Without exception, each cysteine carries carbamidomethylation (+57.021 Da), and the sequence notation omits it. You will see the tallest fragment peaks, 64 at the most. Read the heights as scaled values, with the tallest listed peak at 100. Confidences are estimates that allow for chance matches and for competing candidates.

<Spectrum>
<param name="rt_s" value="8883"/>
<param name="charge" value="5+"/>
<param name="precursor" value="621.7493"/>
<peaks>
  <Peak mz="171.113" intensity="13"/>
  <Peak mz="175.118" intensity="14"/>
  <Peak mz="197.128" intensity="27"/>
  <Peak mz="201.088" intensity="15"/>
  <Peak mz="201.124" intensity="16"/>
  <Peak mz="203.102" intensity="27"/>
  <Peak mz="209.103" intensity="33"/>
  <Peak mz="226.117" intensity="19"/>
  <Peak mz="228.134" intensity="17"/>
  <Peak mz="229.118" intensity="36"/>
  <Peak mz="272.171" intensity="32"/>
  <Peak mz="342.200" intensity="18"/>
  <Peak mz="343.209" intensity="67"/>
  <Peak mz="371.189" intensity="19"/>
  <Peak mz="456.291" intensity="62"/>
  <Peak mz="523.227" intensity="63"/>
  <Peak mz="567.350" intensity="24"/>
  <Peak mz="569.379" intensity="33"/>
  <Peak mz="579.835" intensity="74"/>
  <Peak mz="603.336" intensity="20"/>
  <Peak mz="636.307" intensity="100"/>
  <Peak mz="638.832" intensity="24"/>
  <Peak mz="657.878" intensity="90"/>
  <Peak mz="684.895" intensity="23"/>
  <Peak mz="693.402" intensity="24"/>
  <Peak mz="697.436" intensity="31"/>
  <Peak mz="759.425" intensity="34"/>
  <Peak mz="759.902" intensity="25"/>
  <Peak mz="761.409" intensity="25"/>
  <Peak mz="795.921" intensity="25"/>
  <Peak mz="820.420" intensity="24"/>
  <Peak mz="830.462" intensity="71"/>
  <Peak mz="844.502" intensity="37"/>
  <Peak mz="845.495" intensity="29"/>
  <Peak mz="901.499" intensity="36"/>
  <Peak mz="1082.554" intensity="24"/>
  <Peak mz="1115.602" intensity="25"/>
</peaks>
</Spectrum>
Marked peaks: 175.118 (y1) | 272.171 (y2) | 343.209 (y3) | 456.291 (y4) | 569.379 (y5) | 697.436 (y6) | 844.502 (y7) | 579.835 (y10(2+)) | 657.878 (y12(2+)) | 693.402 (y13(2+)) | 209.103 (b2) | 523.227 (b5) | 636.307 (b6) | 820.420 (b8) | 1082.554 (b10) | 171.113 (int. VA) | 197.128 (int. PV) | 201.088 (int. EA) | 228.134 (int. AGV) | 342.200 (int. VLE)
Peptide call: AHDAQLIAYVKPVLEAAGVADKFQILAPR
Confidence: very strong, 99%
Modified residues: none
Explained intensity: 63%
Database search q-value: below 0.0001
Protein: Isocitrate dehydrogenase [NADP] (icd, Q5LKR6)
Location: 493-521
Protein's organism: Ruegeria pomeroyi
Precursor neutral mass: 3103.710 Da
Order not fixed by the main ion series: A1-H2, D3-Q5, I7-A8, Y9-V10, K11-A16, G18-V19, A20-K22

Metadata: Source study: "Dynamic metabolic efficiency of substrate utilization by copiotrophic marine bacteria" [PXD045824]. Species listed for the study: Alteromonas macleodii and Ruegeria pomeroyi DSS-3. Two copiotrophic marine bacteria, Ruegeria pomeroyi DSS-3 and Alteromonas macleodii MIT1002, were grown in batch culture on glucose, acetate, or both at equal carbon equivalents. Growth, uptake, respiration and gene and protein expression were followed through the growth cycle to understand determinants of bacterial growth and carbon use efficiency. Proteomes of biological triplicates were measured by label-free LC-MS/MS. The enzyme used for digestion was trypsin. Run on Orbitrap Fusion.